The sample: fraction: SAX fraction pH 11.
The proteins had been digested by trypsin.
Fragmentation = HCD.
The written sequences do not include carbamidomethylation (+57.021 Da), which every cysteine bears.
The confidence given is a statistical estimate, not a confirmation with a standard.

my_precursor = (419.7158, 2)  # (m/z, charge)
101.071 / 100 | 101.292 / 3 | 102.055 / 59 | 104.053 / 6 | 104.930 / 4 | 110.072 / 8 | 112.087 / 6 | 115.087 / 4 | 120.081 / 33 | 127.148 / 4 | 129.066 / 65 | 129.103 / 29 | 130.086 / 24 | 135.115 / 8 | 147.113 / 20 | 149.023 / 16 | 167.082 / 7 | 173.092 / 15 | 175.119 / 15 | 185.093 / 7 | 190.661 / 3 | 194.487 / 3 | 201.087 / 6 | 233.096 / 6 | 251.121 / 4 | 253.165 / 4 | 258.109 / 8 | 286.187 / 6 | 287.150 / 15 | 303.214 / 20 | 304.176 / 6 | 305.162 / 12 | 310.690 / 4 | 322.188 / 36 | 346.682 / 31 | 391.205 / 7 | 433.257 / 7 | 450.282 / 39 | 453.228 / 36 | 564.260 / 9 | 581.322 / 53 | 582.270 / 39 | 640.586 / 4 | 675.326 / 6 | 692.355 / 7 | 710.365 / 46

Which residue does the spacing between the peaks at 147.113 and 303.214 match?
The step is 156.101; arginine (R) has residue mass 156.101 and matches it.

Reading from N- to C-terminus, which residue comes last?
Lysine, symbol K.

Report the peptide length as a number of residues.
It has 7 residues.

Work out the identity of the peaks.
y1 +K 147.113; y2 +R 303.214; y3 +F 450.282; y4 +M 581.322; y5 +E 710.365; y6++ +A 391.205; b2 +GA 129.066; b3 +E 258.109; y1-H2O 129.103; y1-NH3 130.086; y2-NH3 286.187; y3-NH3 433.257; y5-H2O 692.355; y5-H2O++ 346.682; a2 101.071; internal AE-CO 173.092; internal AE 201.087; internal FR 304.176; internal EMFR 564.260; immonium E 102.055; immonium M 104.053; immonium R-NH3 112.087; immonium F 120.081

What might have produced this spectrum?
GAEMFRK, 0.99

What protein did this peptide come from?
Iron-sulfur cluster transfer protein NUBPL (Nubpl, Q9CWD8), residues 221 to 227.

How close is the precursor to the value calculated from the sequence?
The deviation from the calculated m/z of 419.7156 is +0.4 ppm.

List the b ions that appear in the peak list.
b2 and b3.